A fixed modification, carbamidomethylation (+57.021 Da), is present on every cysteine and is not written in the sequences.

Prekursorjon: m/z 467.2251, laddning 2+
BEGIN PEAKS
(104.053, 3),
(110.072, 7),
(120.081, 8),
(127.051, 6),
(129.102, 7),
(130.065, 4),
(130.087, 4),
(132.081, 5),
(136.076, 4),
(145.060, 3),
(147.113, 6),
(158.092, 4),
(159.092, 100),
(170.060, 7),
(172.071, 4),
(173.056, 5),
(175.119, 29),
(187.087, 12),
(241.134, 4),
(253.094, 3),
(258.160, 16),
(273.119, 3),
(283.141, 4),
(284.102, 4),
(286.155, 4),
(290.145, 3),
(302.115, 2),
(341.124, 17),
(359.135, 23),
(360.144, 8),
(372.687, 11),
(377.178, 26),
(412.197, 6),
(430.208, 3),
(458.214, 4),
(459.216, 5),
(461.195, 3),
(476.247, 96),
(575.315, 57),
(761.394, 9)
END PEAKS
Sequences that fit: {"GDWVVSDR": "confident"}
Formula: C40H60N12O14
Calculated mass: 932.4352 Da
Share of listed intensity explained: 78%
Backbone bonds with an ion: 6 of 7
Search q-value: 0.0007
From protein: Thymidylate kinase (tmk, Q2SWM4)
Protein positions: 91-98
Protein's organism: Burkholderia thailandensis
Observed mass: 932.436 Da
Order not shown by the fragments: G1-D2
Peak identities: 159.092 -> immonium W, 476.247 -> y4, 575.315 -> y5, 175.119 -> y1, 377.178 -> y3, 359.135 -> b3, 341.124 -> b3-H2O, 258.160 -> internal-WV-CO, 372.687 -> y6-NH3++, 761.394 -> y6, 173.056 -> b2, 459.216 -> y4-NH3, 286.155 -> internal-WV, 158.092 -> y1-NH3, 290.145 -> y2, 273.119 -> y2-NH3, 145.060 -> a2, 302.115 -> internal-DW

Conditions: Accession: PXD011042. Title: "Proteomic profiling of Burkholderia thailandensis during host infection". The study covers Homo sapiens and Burkholderia thailandensis. Conditions of this sample: extract: total lysate (input); fraction: gel band 9. enzyme=trypsin. These spectra were measured on Q Exactive.